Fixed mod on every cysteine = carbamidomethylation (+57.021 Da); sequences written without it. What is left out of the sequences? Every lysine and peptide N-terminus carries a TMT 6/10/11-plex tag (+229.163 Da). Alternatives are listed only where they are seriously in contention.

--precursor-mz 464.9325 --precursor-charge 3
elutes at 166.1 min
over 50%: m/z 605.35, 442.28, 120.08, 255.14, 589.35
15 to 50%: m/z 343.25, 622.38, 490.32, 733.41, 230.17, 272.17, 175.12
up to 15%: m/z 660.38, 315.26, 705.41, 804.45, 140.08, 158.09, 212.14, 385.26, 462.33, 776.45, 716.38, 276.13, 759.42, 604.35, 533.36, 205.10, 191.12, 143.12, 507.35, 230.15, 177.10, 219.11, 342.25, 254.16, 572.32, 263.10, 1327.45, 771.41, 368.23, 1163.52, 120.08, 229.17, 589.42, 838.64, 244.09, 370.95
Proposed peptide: LFDQAFGLPR [very high]
Modified residues: only the fixed ones | Calculated mass: 1391.7764 Da | Error: -0.5 ppm | Explained intensity: 88% | Backbone bonds with an ion: 9 of 9 | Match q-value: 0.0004 | Protein match: Heat shock protein beta-1 (HSPB1, P04792) | Residues: 28-37 | Order taken from the database: none
Annotation: y1 = 175.12 | y2 = 272.17 | y3 = 385.26 | y4 = 442.28 | y5 = 589.35 | y6 = 660.38 | b1 = 343.25 | b2 = 490.32 | b3 = 605.35 | b4 = 733.41 | b5 = 804.45 | y1-NH3 = 158.09 | y2-H2O = 254.16 | y2-NH3 = 255.14 | y3-NH3 = 368.23 | y5-NH3 = 572.32 | y7-NH3 = 771.41 | b4-NH3 = 716.38 | a1 = 315.26 | a2 = 462.33 | a4 = 705.41 | a5 = 776.45 | int FG-CO = 177.10 | int AF-CO = 191.12 | int FG = 205.10 | int AF = 219.11 | int DQ = 244.09 | int FD = 263.10 | int AFG = 276.13 | immonium F = 120.08 | tag ion = 230.17

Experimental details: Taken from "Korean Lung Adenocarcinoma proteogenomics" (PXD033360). Organism of origin: Homo sapiens. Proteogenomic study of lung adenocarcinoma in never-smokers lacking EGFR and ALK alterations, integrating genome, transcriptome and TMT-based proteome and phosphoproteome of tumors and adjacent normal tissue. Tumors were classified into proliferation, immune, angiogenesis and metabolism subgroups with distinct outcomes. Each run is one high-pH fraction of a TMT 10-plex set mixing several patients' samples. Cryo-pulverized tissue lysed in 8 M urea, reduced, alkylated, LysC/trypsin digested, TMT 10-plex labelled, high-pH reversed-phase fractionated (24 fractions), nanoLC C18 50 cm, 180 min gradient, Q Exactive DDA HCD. Conditions of this sample: material: lung tissue; clinical group: never-smoker lung adenocarcinoma without EGFR or ALK alteration; extract: tryptic peptides, high-pH reversed-phase fraction, global proteome; fraction: 20. enzyme=trypsin. Recorded with HCD fragmentation (instrument: Q Exactive).